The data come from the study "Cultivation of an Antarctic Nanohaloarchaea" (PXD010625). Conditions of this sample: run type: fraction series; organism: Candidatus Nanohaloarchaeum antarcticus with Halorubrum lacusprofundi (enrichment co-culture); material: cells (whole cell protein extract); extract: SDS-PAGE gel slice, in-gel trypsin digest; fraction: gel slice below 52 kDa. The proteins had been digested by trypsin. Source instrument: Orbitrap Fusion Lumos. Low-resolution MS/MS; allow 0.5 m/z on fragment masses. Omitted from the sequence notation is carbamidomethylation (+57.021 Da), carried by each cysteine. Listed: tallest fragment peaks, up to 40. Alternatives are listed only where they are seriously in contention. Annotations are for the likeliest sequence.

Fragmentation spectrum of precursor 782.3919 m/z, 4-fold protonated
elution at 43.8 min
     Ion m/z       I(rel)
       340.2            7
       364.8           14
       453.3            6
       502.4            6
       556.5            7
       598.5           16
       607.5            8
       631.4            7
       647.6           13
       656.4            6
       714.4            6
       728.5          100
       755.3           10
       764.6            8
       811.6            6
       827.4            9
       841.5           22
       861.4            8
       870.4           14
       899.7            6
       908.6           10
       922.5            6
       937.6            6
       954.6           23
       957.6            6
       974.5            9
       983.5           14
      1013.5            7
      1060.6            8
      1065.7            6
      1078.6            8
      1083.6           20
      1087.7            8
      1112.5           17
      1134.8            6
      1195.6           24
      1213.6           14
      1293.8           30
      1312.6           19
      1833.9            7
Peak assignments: 502.4 y4, 631.4 y5, 728.5 y6, 364.8 y6++, 841.5 y7, 954.6 y8, 1083.6 y9, 1293.8 y11, 647.6 y11++, 755.3 b7, 870.4 b8, 983.5 b9, 1112.5 b10, 1213.6 b11, 607.5 b11++, 1312.6 b12, 1833.9 b17, 937.6 y8-NH3, 1065.7 y9-H2O, 1195.6 b11-H2O, 1013.5 b19-H2O++, 1134.8 b21-H2O++, 598.5 b11-H2O++ or a6
Proposed sequence: GDRPAEEDLETVFGTTDPLEIIPEVVER
Posterior probability: 0.99
Other candidates: none
Elemental formula: C136H216N34O50; Theoretical neutral mass: 3125.5405 Da; Precursor mass error: -0.6 ppm; Bonds covered: 13 of 27